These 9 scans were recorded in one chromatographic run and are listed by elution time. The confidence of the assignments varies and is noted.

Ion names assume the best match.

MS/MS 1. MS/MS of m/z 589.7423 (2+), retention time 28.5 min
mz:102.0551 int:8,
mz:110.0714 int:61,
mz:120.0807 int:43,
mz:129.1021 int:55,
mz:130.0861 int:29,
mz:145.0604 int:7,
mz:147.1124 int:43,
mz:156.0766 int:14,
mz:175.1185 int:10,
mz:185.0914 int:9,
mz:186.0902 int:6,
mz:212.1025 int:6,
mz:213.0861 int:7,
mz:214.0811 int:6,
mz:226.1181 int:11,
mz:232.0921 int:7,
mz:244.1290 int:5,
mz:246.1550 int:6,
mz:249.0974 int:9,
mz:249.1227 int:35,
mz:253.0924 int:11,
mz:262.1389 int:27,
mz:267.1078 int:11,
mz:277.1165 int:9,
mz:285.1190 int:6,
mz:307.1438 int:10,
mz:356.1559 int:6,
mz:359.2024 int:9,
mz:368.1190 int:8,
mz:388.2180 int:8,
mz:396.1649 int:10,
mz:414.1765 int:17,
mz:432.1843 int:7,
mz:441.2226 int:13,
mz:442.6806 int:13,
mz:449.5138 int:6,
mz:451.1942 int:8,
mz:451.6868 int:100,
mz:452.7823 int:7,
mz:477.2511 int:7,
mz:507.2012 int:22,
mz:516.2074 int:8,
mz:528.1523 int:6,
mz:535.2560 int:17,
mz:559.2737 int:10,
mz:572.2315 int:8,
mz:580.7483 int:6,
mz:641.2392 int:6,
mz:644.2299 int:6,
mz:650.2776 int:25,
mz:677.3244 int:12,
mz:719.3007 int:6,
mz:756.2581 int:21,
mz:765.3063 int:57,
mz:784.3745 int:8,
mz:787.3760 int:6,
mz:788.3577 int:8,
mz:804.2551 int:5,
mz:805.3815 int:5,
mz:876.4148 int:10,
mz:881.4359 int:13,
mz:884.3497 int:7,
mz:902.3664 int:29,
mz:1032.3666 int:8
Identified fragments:
147.1124: y1 +K
262.1389: y2 +D
535.2560: y4 +C[+57.0215]L
650.2776: y5 +D
765.3063: y6 +N[+0.9840]
902.3664: y7 +H
451.6868: y7++
516.2074: y8++ +E
277.1165: b2 +FE
414.1765: b3 +H
644.2299: b5 +N[+0.9840]D
804.2551: b6 +C[+57.0215]
1032.3666: b8 +LD
129.1021: y1-H2O
130.0861: y1-NH3
244.1290: y2-H2O
884.3497: y7-H2O
442.6806: y7-H2O++
507.2012: y8-H2O++
396.1649: b3-H2O
249.1227: a2
249.0974: EH-H2O internal
253.0924: HN[+0.9840] internal
267.1078: EH internal
368.1190: HN[+0.9840]D internal
528.1523: HN[+0.9840]DC[+57.0215] internal
102.0551: immonium E
110.0714: immonium H
120.0807: immonium F
Ranking:
1. FEHN[+0.9840]DC[+57.0215]LDK 99%
Mods: deamidation on N4 and carbamidomethylation on C6 | Cleavages seen: 8 of 8 | Order taken from the database: none

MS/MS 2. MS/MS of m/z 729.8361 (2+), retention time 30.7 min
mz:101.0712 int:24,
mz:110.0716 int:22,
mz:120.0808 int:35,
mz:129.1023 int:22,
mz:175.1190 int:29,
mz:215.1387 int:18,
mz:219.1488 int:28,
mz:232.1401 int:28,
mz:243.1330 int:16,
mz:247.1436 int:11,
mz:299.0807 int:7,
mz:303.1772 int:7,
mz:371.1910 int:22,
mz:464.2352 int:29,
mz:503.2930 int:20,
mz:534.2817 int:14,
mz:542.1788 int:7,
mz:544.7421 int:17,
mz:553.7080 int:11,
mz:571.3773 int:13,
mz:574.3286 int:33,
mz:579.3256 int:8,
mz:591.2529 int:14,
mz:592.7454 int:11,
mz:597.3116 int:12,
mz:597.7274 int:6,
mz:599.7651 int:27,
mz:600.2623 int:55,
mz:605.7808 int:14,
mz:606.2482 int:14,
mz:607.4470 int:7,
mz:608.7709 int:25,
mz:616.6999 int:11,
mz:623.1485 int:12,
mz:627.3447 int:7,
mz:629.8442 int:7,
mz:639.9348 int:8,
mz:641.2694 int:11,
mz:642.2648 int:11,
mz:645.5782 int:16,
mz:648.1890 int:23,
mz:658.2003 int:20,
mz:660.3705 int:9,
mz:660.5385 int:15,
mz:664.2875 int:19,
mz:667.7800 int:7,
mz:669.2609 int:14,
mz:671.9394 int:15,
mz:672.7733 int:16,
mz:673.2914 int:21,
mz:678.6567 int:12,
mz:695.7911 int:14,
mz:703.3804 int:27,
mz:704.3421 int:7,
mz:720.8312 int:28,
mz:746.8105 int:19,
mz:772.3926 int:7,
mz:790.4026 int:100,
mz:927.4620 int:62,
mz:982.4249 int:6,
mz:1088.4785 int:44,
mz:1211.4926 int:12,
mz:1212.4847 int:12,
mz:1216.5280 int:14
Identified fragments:
175.1190: y1 +R
303.1772: y2 +Q
503.2930: y4 +SL
574.3286: y5 +A
790.4026: y7 +SE
927.4620: y8 +H
464.2352: y8++
1216.5280: y10 +Q[+0.9840]C[+57.0215]
608.7709: y10++
673.2914: y11++ +E
243.1330: b2 +LE
669.2609: b5 +Q[+0.9840]C[+57.0215]H
772.3926: y7-H2O
599.7651: y10-H2O++
600.2623: y10-NH3++
664.2875: y11-H2O++
215.1387: a2
641.2694: a5
720.8312: precursor-H2O++
101.0712: immonium Q
110.0716: immonium H
Ranking:
1. LEQ[+0.9840]C[+57.0215]HSEASLQR 99%
Mods: deamidation on Q3 and carbamidomethylation on C4 | Cleavages seen: 8 of 11 | Order taken from the database: Q3-C4, S6-E7, S9-L10

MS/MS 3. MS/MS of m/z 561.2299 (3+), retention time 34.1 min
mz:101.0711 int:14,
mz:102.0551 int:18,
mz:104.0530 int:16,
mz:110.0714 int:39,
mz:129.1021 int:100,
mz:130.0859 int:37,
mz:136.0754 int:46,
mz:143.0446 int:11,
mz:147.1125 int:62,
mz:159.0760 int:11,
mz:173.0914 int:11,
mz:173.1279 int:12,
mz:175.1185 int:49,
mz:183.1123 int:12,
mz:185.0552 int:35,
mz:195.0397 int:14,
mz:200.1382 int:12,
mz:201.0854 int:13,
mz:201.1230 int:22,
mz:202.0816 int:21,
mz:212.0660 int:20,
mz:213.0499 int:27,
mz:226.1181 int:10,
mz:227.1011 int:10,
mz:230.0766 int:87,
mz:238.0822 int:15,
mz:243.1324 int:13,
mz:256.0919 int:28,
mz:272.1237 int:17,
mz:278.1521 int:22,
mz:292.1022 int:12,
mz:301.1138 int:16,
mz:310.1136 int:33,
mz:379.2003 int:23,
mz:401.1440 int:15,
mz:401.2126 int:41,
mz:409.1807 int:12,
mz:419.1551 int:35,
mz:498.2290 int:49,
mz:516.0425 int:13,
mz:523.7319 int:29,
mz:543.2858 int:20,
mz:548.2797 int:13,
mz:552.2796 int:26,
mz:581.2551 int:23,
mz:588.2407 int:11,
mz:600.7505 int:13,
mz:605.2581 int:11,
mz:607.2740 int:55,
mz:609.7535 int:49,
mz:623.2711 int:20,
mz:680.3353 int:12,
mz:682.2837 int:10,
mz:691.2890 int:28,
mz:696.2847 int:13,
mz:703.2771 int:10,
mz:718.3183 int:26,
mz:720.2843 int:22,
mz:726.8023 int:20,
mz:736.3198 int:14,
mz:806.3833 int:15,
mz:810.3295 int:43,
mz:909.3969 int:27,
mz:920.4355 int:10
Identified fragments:
147.1125: y1 +K
278.1521: y2 +M
379.2003: y3 +T
581.2551: y5 +SD
696.2847: y6 +D
810.3295: y7 +N
909.3969: y8 +V
523.7319: y9++ +H
609.7535: y11++ +GD
691.2890: y12++ +Y
726.8023: y13++ +A
230.0766: b2 +N[+0.9840]N
301.1138: b3 +A
129.1021: y1-H2O
130.0859: y1-NH3
600.7505: y11-H2O++
682.2837: y12-H2O++
212.0660: b2-H2O
213.0499: b2-NH3
202.0816: a2
310.1136: GDH internal
409.1807: GDHV internal
104.0530: immonium M
110.0714: immonium H
136.0754: immonium Y
Ranking:
1. N[+0.9840]NAYGDHVNDSDTMK 65%
2. NN[+0.9840]AYGDHVNDSDTMK 35%

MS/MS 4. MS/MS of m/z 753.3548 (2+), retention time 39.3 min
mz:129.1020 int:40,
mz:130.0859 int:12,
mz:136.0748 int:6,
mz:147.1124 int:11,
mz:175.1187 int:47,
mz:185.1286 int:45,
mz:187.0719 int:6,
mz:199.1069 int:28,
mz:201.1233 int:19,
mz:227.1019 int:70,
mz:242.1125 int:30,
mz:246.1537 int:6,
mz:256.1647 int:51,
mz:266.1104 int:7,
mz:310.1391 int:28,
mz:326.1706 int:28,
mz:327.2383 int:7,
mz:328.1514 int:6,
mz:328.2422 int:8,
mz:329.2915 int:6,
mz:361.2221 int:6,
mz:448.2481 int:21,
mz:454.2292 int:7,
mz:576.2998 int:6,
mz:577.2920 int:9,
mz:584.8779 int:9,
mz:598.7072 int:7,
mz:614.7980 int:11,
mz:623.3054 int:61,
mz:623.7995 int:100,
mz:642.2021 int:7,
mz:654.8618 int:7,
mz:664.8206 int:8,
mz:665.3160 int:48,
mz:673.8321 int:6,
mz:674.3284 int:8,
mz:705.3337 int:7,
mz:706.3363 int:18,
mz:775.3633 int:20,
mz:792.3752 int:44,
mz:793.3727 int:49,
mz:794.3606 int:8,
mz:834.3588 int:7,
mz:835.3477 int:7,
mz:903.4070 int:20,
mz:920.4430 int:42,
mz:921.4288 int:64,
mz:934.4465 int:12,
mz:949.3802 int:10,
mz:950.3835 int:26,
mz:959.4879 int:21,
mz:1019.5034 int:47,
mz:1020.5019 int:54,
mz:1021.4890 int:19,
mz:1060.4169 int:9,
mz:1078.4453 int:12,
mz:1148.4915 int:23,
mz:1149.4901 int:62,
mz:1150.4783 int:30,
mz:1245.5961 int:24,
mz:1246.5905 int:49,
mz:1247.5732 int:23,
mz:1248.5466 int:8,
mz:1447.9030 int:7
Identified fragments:
175.1187: y1 +R
361.2221: y3 +SV
448.2481: y4 +S
577.2920: y5 +Q[+0.9840]
706.3363: y6 +E
793.3727: y7 +S
921.4288: y8 +Q
1020.5019: y9 +V
1246.5905: y11 +PE
623.7995: y11++
674.3284: y12++ +T
775.3633: y7-H2O
903.4070: y8-H2O
614.7980: y11-H2O++
665.3160: y12-H2O++
242.1125: b3-H2O
310.1391: TPE-H2O internal
326.1706: PEV internal
328.1514: TPE internal
454.2292: PEVQ internal
Ranking:
1. ASTPEVQSEQ[+0.9840]SSVR 98%
Mods: deamidation on Q10 | Cleavages seen: 10 of 13 | Order taken from the database: A1-S2, P4-E5, S12-V13

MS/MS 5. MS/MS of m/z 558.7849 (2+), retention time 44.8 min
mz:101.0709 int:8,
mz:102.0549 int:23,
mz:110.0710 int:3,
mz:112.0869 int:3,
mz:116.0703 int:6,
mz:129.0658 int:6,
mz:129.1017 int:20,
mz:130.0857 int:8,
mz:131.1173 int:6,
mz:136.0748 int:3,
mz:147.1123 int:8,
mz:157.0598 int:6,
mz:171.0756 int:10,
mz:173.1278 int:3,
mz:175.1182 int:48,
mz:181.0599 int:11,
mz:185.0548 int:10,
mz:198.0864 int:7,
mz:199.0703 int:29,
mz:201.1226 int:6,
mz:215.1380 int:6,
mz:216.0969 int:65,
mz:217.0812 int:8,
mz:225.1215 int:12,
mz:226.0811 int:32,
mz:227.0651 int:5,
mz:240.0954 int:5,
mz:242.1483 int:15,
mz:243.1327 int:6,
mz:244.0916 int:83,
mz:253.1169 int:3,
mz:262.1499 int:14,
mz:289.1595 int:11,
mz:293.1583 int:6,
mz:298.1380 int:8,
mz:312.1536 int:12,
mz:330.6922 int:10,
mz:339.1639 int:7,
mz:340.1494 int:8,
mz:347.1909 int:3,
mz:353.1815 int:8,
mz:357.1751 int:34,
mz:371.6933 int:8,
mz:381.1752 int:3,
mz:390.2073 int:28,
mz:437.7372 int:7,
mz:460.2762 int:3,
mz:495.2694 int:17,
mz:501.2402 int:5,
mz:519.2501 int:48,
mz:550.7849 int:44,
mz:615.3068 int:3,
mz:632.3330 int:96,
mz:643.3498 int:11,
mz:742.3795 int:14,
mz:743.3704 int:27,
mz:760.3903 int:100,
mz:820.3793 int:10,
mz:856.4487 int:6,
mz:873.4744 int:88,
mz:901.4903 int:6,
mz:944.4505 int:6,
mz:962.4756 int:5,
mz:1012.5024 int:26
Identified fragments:
175.1182: y1 +R
262.1499: y2 +S
390.2073: y3 +Q
519.2501: y4 +E
632.3330: y5 +L
760.3903: y6 +Q
873.4744: y7 +L
244.0916: b2 +NE
357.1751: b3 +L
501.2402: y4-H2O
615.3068: y5-NH3
742.3795: y6-H2O
743.3704: y6-NH3
371.6933: y6-H2O++
856.4487: y7-NH3
226.0811: b2-H2O
227.0651: b2-NH3
339.1639: b3-H2O
340.1494: b3-NH3
216.0969: a2
215.1380: EL-CO internal
225.1215: EL-H2O internal
242.1483: LQ internal
243.1327: EL internal
101.0709: immonium Q
102.0549: immonium E
112.0869: immonium R-NH3
Ranking:
1. NELQLEQSR 99%
Mods: none | Cleavages seen: 7 of 8 | Order taken from the database: N1-E2

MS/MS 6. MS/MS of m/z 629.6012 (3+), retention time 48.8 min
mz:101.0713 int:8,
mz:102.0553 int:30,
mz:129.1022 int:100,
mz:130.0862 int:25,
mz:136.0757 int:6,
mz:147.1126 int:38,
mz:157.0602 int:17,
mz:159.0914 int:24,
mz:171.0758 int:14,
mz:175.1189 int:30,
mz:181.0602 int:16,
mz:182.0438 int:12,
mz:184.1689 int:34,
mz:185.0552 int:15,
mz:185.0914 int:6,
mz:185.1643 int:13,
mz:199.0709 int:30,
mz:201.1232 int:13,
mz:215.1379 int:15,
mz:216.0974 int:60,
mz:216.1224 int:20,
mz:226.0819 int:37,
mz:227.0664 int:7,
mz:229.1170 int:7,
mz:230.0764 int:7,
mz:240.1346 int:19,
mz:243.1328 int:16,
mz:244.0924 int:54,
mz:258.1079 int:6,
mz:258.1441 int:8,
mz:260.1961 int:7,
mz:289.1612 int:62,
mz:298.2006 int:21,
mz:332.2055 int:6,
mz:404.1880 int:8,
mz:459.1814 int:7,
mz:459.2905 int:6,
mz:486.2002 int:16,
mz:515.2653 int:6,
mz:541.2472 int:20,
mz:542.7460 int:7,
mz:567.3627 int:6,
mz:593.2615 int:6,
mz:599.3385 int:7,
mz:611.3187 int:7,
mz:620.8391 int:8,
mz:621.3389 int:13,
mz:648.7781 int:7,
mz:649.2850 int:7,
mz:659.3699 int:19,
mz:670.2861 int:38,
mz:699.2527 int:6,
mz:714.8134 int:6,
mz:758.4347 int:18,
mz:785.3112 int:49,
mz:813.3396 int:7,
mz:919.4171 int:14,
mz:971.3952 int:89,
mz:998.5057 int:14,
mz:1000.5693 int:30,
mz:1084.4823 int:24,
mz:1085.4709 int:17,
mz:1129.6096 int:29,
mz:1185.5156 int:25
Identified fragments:
175.1189: y1 +R
289.1612: y2 +N
404.1880: y3 +D
541.2472: y4 +H
670.2861: y5 +E
785.3112: y6 +D
971.3952: y7 +W
486.2002: y7++
1084.4823: y8 +I
542.7460: y8++
1185.5156: y9 +T
593.2615: y9++
714.8134: y11++ +N[+0.9840]Q
244.0924: b2 +NE
459.1814: b4 +TN
648.7781: y10-NH3++
813.3396: y13-H2O++
226.0819: b2-H2O
227.0664: b2-NH3
216.0974: a2
215.1379: TI internal
230.0764: NN[+0.9840] internal
101.0713: immonium Q
102.0553: immonium E
159.0914: immonium W
649.2850: y10-NH3++ M+1
Ranking:
1. NETNN[+0.9840]QTIWDEHDNR 65%
2. NETNNQ[+0.9840]TIWDEHDNR 35%

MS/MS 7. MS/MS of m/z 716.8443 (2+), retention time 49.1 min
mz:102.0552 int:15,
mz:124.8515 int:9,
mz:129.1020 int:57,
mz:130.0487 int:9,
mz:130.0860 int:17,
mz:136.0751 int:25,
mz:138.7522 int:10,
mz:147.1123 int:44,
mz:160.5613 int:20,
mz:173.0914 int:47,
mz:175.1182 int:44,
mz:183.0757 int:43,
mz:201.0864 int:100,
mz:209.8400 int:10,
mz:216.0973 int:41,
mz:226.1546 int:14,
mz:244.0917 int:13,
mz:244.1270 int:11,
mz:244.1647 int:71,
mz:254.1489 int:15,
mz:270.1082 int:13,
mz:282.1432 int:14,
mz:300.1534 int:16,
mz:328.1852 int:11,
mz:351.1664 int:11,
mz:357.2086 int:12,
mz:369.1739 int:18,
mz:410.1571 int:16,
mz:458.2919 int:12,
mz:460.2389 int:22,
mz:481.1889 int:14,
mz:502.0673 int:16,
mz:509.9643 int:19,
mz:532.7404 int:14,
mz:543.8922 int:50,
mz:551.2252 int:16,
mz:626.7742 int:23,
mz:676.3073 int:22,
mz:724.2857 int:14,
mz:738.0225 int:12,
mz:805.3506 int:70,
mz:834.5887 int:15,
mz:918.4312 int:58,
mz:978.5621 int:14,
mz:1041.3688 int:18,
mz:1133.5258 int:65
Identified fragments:
147.1123: y1 +K
244.1647: y2 +P
460.2389: y4 +SE
676.3073: y6 +TD
805.3506: y7 +Q[+0.9840]
918.4312: y8 +L
1133.5258: y10 +SQ
201.0864: b2 +EA
300.1534: b3 +V
129.1020: y1-H2O
130.0860: y1-NH3
226.1546: y2-H2O
183.0757: b2-H2O
282.1432: b3-H2O
369.1739: b4-H2O
102.0552: a1
173.0914: a2
216.0973: SQ internal
Ranking:
1. EAVSQLQ[+0.9840]TDSEPK 99%
Mods: deamidation on Q7 | Cleavages seen: 8 of 12 | Order taken from the database: E1-A2, S4-Q5, T8-D9, S10-E11

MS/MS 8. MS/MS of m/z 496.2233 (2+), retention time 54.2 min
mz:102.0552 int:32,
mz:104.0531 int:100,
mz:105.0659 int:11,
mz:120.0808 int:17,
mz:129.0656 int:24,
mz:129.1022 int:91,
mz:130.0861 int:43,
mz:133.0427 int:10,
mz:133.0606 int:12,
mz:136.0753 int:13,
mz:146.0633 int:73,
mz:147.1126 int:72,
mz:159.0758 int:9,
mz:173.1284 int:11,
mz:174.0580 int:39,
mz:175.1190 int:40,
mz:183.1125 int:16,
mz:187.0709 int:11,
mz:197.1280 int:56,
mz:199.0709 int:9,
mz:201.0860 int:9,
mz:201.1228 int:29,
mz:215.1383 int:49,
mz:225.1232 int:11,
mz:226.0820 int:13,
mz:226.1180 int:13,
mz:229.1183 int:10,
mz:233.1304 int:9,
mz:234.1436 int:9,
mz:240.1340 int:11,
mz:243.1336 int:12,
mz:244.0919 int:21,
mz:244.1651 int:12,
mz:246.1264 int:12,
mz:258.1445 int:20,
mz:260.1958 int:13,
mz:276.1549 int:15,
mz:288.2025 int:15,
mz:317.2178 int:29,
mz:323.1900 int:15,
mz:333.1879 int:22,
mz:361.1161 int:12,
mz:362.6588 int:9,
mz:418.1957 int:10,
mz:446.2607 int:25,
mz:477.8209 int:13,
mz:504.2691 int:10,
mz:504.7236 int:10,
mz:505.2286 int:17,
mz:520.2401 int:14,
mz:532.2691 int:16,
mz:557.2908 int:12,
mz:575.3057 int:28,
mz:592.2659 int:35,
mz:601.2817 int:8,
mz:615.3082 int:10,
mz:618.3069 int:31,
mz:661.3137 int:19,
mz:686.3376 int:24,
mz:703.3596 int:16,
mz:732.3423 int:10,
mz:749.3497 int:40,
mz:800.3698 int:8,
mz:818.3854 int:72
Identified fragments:
147.1126: y1 +K
260.1958: y2 +L
317.2178: y3 +G
446.2607: y4 +E
575.3057: y5 +E
703.3596: y6 +Q
818.3854: y7 +D
174.0580: b1 +[+42.0106]-M
129.1022: y1-H2O
130.0861: y1-NH3
557.2908: y5-H2O
686.3376: y6-NH3
800.3698: y7-H2O
146.0633: a1
102.0552: immonium E
104.0531: immonium M
Ranking:
1. [+42.0106]-MDQEEGLK 99%
Mods: acetylation on the N-terminus | Cleavages seen: 7 of 7 | Order taken from the database: none

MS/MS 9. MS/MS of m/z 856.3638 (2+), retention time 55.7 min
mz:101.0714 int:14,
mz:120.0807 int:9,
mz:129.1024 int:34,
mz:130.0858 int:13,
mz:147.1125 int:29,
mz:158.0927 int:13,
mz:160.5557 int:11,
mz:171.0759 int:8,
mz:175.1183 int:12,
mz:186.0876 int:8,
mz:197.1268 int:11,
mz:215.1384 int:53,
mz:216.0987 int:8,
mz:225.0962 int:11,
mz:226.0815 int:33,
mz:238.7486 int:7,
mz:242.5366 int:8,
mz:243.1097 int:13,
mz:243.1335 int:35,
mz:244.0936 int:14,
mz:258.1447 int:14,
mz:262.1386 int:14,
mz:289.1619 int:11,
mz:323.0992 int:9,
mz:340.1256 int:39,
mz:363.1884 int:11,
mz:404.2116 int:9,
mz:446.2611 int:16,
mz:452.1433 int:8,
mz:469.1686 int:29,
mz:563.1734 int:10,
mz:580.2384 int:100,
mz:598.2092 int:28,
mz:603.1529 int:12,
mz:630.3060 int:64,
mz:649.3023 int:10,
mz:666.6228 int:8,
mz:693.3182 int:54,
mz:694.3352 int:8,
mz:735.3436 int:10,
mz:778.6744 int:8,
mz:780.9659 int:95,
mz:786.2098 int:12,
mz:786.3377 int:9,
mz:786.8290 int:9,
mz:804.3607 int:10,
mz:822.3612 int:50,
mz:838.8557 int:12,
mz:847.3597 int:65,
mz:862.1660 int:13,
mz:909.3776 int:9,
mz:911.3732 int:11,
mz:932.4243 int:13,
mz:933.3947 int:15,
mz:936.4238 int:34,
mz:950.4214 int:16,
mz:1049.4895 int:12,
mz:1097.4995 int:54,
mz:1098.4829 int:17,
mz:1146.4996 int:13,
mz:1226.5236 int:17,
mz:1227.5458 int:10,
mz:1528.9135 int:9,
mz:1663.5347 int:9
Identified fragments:
147.1125: y1 +K
363.1884: y3 +SE
580.2384: y5 +GC[+57.0215]
693.3182: y6 +I
822.3612: y7 +E
950.4214: y8 +Q
1097.4995: y9 +F
1226.5236: y10 +E
243.1097: b2 +QN
129.1024: y1-H2O
130.0858: y1-NH3
258.1447: y2-H2O
804.3607: y7-H2O
932.4243: y8-H2O
933.3947: y8-NH3
225.0962: b2-H2O
226.0815: b2-NH3
340.1256: b3-NH3
469.1686: b4-NH3
598.2092: b5-NH3
101.0714: a1
847.3597: precursor-H2O++
215.1384: EI-CO internal
216.0987: NE-CO internal
243.1335: EI internal
244.0936: NE internal
120.0807: immonium F
Ranking:
1. QNNEEFQEIGC[+57.0215]SEK 99%
Mods: carbamidomethylation on C11 | Cleavages seen: 9 of 13 | Order taken from the database: Q1-N2, N3-E4, G10-C11, S12-E13

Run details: Taxonomy: Homo sapiens. Sample details: material: ejaculated spermatozoa. The digesting enzyme was trypsin. Spectra were acquired by HCD fragmentation.